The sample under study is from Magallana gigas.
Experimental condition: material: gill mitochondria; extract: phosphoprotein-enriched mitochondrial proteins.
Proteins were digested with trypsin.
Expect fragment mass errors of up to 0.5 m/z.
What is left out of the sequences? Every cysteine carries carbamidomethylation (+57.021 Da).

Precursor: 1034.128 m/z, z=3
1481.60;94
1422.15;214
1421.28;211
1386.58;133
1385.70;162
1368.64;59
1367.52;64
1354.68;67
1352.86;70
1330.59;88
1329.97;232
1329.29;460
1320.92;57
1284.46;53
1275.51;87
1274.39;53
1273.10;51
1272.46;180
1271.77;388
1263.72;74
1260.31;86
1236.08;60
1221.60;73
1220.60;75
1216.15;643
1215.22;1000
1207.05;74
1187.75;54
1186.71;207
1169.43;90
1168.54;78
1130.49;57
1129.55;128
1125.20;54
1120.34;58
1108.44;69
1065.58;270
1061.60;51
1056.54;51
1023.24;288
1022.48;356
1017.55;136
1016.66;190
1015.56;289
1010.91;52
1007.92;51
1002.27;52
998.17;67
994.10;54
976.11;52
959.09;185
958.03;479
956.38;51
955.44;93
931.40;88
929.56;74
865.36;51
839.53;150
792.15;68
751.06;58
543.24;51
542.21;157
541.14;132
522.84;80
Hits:
  QMAIDIGNEVDGQNDLIDDIGDHMDQTK: 99%
Modifications: none | Molecular formula: C126H202N36O51S2 | Calculated monoisotopic mass: 3099.3761 Da | Explained intensity: 47% | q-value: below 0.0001 | Precursor neutral mass: 3099.362 Da
Fragment matches:
522.84  y9(2+)
541.14  b5-H2O
542.21  b5-NH3
543.24  b5-NH3 iso1
751.06  y13(2+)
865.36  y15(2+)
929.56  y16(2+)
931.40  y8
955.44  b9-NH3
956.38  b9-NH3 iso1
958.03  y17(2+)
1015.56  y18(2+)
1129.55  y20(2+)
1168.54  b11-H2O
1169.43  b11-NH3
1186.71  y21(2+) or b11
1215.22  y22(2+)
1271.77  y23(2+)
1274.39  y11
1329.29  y24(2+)
1385.70  y25(2+)
1421.28  y26(2+)